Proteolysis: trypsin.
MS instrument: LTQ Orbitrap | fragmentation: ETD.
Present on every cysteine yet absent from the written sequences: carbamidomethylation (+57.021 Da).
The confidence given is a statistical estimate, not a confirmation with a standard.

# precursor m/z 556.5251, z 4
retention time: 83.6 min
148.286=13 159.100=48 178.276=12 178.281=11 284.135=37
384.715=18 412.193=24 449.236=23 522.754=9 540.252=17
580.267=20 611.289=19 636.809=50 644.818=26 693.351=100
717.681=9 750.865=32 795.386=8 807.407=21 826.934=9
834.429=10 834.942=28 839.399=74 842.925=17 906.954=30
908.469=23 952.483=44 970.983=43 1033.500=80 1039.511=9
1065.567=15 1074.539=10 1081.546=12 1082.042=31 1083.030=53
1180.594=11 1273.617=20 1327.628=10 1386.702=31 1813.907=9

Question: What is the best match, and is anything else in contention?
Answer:
- EHQQALDILDM[Oxidation]EEPINRR: very strong, 99%

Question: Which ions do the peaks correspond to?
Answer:
159.10,z1
384.72,z6²⁺
449.24,z7²⁺
522.75,z8²⁺
580.27,z9²⁺
636.81,z10²⁺
693.35,z11²⁺
750.87,z12²⁺
807.41,z13²⁺
842.93,z14²⁺
906.95,z15²⁺
970.98,z16²⁺
1039.51,z17²⁺
284.14,c2
412.19,c3
540.25,c4
611.29,c5
839.40,c7
952.48,c8
1065.57,c9
1180.59,c10
1327.63,c11
1033.50,c17²⁺
1273.62,z10+H
1386.70,z11+H
1813.91,z15+H

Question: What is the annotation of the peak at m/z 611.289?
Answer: m/z 611.289 is c5: the first 5 residues (EHQQA), charge 1+.

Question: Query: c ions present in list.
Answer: c2, c3, c4, c5, c7, c8, c9, c10, c11 and c17.